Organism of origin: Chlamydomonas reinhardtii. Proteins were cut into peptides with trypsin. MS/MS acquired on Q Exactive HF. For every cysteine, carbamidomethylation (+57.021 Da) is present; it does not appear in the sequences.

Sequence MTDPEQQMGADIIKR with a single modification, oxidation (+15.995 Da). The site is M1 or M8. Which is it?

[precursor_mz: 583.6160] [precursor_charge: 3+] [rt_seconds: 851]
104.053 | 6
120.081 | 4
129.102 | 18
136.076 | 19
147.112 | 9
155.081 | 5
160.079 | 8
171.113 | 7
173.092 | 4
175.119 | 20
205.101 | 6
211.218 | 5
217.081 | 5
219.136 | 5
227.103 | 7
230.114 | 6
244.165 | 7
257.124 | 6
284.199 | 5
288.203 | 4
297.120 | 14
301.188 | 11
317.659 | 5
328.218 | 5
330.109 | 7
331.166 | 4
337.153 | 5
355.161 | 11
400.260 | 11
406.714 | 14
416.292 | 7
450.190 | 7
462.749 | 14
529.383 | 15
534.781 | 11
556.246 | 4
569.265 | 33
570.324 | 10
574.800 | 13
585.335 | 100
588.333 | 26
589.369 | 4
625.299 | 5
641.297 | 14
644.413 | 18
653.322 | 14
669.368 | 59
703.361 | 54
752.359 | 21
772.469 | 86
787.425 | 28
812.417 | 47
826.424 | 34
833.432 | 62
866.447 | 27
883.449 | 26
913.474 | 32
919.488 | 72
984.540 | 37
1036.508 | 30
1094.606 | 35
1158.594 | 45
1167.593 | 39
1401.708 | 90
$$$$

Ion(s) y8 at 919.488 and y12 at 1401.708: match for M8, no match for M1. Modified at M8: MTDPEQQM[Oxidation]GADIIKR.

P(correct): 0.99
Fragment matches:
104.053: M immonium
175.119: y1
205.101: a2
330.109: b3-H2O
337.153: int PEQ-H2O
355.161: int PEQ
416.292: y3
529.383: y4
644.413: y5
772.469: y7
919.488: y8
1158.594: y10-NH3
1401.708: y12